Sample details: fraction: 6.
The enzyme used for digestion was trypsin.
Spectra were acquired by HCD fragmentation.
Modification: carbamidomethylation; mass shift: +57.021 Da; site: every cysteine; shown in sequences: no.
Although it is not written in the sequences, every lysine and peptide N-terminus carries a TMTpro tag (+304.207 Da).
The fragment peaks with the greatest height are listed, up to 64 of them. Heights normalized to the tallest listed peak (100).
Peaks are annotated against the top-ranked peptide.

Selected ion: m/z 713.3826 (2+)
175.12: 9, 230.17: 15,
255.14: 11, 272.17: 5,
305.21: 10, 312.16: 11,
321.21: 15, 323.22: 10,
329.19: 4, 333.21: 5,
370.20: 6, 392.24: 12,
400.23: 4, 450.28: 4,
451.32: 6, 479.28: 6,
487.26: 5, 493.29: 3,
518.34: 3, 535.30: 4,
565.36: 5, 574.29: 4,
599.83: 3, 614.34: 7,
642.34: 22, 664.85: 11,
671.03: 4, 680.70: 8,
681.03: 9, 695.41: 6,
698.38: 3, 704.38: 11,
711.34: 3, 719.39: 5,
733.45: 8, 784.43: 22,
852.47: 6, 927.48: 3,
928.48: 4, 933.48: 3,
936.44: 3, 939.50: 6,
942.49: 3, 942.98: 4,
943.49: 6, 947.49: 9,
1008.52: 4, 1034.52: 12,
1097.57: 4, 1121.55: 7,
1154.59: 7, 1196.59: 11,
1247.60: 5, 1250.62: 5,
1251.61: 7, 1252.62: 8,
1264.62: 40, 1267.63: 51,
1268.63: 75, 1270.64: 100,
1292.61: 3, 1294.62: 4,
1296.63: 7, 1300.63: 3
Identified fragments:
* 175.12 = y(1) +R
* 272.17 = y(2) +P
* 329.19 = y(3) +G
* 400.23 = y(4) +A
* 487.26 = y(5) +S
* 574.29 = y(6) +S
* 784.43 = y(8) +PI
* 947.49 = y(9) +Y
* 1034.52 = y(10) +S
* 392.24 = b(1) +S
* 479.28 = b(2) +S
* 642.34 = b(3) +Y
* 852.47 = b(5) +PI
* 939.50 = b(6) +S
* 1097.57 = b(8) +SA
* 1154.59 = b(9) +G
* 255.14 = y(2)-NH3
* 312.16 = y(3)-NH3
* 1008.52 = b(7)-H2O
* 614.34 = a(3)
* 704.38 = p-H2O++
* 305.21 = cleaved tag
Match: SSYPISSAGPR (prob. 99%)
Formula: C56[13C]7H101N15[15N]2O20
Mass error: -5.5 ppm
Intensity explained: 28%
Backbone bonds with an ion: 9 of 10
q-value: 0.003
Termini: one end was not made by the enzyme